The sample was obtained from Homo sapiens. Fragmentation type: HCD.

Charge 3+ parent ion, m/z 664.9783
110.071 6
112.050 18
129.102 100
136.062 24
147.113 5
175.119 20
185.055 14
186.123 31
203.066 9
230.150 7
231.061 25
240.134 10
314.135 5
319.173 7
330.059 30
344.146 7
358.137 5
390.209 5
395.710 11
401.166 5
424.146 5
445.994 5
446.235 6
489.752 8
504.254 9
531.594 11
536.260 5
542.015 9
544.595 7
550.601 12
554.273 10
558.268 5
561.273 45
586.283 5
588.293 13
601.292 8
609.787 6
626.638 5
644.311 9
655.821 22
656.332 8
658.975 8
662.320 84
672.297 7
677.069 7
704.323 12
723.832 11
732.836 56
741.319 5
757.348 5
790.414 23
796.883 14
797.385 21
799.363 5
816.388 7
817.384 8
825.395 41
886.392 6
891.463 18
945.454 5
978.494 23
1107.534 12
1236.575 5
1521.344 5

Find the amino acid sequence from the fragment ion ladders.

Precursor m/z 664.9783 at 3+ works out to 1991.913 Da neutral mass.

y ladder, starting at 19.018 for water plus a proton, read from the C-terminus:
y1 175.119: +156.101 = R
y3 319.173: +144.054 = possibly G + S (order not shown)
y4 390.209: +71.036 = A
y5 504.254: +114.045 = N
y6 561.273: +57.019 = G
y7 662.320: +101.047 = T
y8 790.414: +128.094 = K
y9 891.463: +101.049 = T
y10 978.494: +87.031 = S
y11 1107.534: +129.040 = E
y12 1236.575: +129.041 = E
The last y ion falls 756.35 short of MH+, which corresponds to an unresolved gap

b ladder, read from the N-terminal end, beginning with a proton (1.007):
b2 231.061: +230.054 = possibly D + D
b3 344.146: +113.085 = L/I
b4 401.166: +57.020 = G
b6 586.283: +185.117 = possibly G + K (order not shown)
b8 757.348: +171.065 = possibly G + N (order not shown)
b9 886.392: +129.044 = E

What the steps support is {230.054}LG{185.117}{171.065}EESTKTGNA{144.054}R; they leave the rest open. Read L as L or I.

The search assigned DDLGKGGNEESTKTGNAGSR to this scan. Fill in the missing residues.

230.054: DD, 230.054 by calculation
185.117: KG, 185.116 by calculation
171.065: GN, 171.064 by calculation
144.054: GS, 144.053 by calculation
Calculated mass 1991.914 Da; observed 1991.913 Da.

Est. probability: 0.99
Fragment ions:
175.119 → y1
186.123 → GK internal
203.066 → a2
230.150 → TK internal
231.061 → b2
319.173 → y3
344.146 → b3
358.137 → GGNE internal
390.209 → y4
395.710 → y8 2+
401.166 → b4
446.235 → y9 2+
489.752 → y10 2+
504.254 → y5
550.601 → y17 3+
554.273 → y11 2+
561.273 → y6
586.283 → b6
588.293 → y18 3+
609.787 → y12-H2O 2+
626.638 → y19 3+
644.311 → y7-H2O
658.975 → precursor-H2O 3+
662.320 → y7
704.323 → y14 2+
723.832 → y15-H2O 2+
732.836 → y15 2+
757.348 → b8
790.414 → y8
796.883 → y16 2+
797.385 → y16 2+ isotope
816.388 → y17-H2O 2+
825.395 → y17 2+
886.392 → b9
891.463 → y9
978.494 → y10
1107.534 → y11
1236.575 → y12